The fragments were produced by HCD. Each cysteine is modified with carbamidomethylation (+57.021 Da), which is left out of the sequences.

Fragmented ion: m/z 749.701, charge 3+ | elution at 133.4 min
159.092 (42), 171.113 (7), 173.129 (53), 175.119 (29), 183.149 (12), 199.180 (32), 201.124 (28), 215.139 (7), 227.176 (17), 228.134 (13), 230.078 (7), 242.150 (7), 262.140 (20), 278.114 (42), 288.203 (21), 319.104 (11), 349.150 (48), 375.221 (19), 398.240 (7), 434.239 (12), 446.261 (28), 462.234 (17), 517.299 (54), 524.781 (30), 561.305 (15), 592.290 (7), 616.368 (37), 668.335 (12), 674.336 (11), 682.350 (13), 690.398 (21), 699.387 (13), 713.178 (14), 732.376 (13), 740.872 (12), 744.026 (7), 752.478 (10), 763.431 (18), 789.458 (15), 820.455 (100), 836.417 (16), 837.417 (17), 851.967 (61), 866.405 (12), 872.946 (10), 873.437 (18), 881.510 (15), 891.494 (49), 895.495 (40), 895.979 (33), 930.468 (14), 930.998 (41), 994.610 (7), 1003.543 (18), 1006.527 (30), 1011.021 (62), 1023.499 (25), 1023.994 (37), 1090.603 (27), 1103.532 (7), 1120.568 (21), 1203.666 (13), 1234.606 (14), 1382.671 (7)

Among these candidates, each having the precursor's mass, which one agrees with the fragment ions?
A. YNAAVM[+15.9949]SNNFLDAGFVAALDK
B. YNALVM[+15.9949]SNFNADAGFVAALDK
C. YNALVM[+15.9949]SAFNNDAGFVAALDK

Answer: C

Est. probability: 99%
Ions assigned:
int VAA	242.150
y2	262.140
b2	278.114
b3	349.150
y3	375.221
int NALV	398.240
a4	434.239
y4	446.261
b4	462.234
y5	517.299
b5	561.305
y6	616.368
precursor-NH3+++	744.026
y7	763.431
y8	820.455
b8	866.405
y9	891.494
y10	1006.527
y11-NH3	1103.532
y11	1120.568
y12	1234.606